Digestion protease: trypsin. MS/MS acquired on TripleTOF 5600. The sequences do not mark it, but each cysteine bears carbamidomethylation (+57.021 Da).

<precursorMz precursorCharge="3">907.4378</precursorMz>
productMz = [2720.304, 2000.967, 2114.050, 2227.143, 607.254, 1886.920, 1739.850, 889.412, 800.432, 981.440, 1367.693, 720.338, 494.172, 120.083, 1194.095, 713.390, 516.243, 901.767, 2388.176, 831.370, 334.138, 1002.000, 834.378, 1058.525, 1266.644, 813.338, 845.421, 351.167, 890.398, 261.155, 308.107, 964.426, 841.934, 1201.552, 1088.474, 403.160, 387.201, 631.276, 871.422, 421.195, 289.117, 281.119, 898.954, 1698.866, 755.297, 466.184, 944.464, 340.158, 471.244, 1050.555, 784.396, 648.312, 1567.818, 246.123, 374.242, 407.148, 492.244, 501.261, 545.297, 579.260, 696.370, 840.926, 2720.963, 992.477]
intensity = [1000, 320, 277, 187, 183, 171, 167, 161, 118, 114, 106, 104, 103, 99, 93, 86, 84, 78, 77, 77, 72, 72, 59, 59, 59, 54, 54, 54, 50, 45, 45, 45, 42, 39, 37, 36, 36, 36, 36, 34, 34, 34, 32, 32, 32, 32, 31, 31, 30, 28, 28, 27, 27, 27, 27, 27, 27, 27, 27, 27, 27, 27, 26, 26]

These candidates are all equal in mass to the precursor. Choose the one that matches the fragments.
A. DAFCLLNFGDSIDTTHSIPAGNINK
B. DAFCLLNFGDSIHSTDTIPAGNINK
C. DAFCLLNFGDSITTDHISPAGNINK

Final answer: C, DAFCLLNFGDSITTDHISPAGNINK. Count of matched b and y ions: 21 for A, 20 for B and 23 for C.

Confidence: 99%
Ions assigned:
- imm. F, 120.083
- y2, 261.155
- int. FC, 308.107
- b3, 334.138
- y3, 374.242
- b4, 494.172
- y5, 545.297
- a5, 579.260
- b5, 607.254
- y7-NH3, 696.370
- y7, 713.390
- b6, 720.338
- y15²⁺, 784.396
- y8, 800.432
- b7, 834.378
- y16²⁺, 841.934
- y23³⁺, 845.421
- p-NH3³⁺, 901.767
- b8-NH3, 964.426
- b8, 981.440
- y19-NH3²⁺, 992.477
- y10, 1050.555
- y22²⁺, 1194.095
- y12, 1266.644
- y13, 1367.693
- y15, 1567.818
- y17, 1739.850
- y18, 1886.920
- y19, 2000.967
- y20, 2114.050
- y21, 2227.143
- p, 2720.304